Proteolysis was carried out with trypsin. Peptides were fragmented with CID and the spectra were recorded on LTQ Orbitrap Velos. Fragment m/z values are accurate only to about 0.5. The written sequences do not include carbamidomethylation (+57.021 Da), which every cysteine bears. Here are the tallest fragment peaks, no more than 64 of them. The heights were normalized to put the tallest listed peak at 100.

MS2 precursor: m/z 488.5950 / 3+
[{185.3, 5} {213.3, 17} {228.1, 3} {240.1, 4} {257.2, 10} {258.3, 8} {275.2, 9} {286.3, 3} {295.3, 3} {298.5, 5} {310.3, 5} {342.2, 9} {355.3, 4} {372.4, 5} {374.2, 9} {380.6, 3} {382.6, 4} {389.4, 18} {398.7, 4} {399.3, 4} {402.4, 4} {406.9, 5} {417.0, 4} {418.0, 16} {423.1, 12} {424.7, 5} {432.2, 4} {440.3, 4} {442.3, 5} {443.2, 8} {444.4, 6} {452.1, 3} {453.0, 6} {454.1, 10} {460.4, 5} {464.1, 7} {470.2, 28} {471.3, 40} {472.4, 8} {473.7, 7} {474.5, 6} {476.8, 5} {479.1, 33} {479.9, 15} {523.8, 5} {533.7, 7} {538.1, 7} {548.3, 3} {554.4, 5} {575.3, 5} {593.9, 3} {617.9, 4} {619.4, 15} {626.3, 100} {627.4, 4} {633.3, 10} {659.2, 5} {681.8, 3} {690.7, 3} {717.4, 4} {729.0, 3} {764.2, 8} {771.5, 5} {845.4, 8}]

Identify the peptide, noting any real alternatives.
IVPPFYQMVNQK, confident, 99%

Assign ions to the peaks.
- 185.3: a2
- 213.3: b2
- 257.2: y2-H2O
- 275.2: y2
- 374.2: y6^2+
- 389.4: y3 or b4-H2O
- 423.1: b7^2+
- 470.2: y4-H2O
- 471.3: y4-NH3
- 472.4: y4-NH3 M+1
- 554.4: b5
- 619.4: y5
- 626.3: y10^2+
- 717.4: b6
- 845.4: b7

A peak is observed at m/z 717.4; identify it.
m/z 717.4: b6, the first 6 residues (IVPPFY), charge 1+.

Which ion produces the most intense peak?
m/z 626.3 corresponds to y10^2+, i.e. the last 10 residues (PPFYQMVNQK), charge 2+.

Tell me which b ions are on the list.
b2, b5, b6 and b7.

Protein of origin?
Vacuolar protease A like protein (HYQ45_017104, A0A8I3AHH8), residues 203 to 214; it is shared, with other genes numbering 4.